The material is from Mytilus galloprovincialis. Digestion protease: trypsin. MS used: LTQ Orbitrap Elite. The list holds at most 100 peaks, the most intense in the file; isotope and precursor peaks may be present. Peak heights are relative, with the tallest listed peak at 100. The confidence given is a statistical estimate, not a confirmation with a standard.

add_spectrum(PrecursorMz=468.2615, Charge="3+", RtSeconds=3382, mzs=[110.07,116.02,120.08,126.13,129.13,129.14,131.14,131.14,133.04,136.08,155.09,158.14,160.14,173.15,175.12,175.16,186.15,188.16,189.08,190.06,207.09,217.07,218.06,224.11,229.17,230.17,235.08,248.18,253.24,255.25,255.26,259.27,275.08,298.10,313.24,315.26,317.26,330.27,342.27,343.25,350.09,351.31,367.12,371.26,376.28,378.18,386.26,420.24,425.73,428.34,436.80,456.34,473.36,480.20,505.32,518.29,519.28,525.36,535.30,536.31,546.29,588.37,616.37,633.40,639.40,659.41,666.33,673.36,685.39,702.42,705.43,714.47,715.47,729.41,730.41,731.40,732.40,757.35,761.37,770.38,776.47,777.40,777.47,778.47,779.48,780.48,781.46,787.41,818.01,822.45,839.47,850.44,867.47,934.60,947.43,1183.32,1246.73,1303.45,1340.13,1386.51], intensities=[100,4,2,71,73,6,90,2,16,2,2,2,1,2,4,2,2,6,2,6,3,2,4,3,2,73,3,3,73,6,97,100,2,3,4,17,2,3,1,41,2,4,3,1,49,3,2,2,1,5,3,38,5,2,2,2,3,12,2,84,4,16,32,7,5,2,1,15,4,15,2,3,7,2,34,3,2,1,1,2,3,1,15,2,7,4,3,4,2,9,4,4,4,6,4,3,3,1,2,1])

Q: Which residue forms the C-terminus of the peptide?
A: Residue: lysine (K).

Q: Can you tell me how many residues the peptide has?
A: It has 7 residues.

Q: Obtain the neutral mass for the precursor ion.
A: The neutral mass is 1401.763 Da, from (m/z − 1.00728) × 3.

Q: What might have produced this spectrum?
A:
1. (tmt)-LLC(cam)NHC(cam)K(tmt) (prob. 99%)

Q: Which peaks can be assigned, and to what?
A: 110.07 -> Imm-H, 126.13 -> reporter, 129.13 -> reporter, 129.14 -> reporter, 131.14 -> reporter, 131.14 -> reporter, 133.04 -> Imm-C(cam), 230.17 -> tag ion, 275.08 -> int. C(cam)N, 298.10 -> int. HC(cam), 315.26 -> a1, 343.25 -> b1, 376.28 -> y1, 425.73 -> b5-NH3^2+, 428.34 -> a2, 456.34 -> b2, 518.29 -> y2-H2O, 519.28 -> y2-NH3, 536.31 -> y2, 588.37 -> a3, 616.37 -> b3, 673.36 -> y3, 702.42 -> a4, 730.41 -> b4, 770.38 -> y4-NH3, 787.41 -> y4, 839.47 -> a5, 850.44 -> b5-NH3, 867.47 -> b5, 947.43 -> y5

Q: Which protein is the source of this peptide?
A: B box-type domain-containing protein (MGAL_10B029685, A0A8B6EKU0), residues 35 to 41 (other genes whose proteins hold it: 4).

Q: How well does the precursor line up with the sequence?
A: The calculated m/z equals 468.2615; accordingly, the error equals 0.0 ppm.

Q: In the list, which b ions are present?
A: b1, b2, b3, b4 and b5.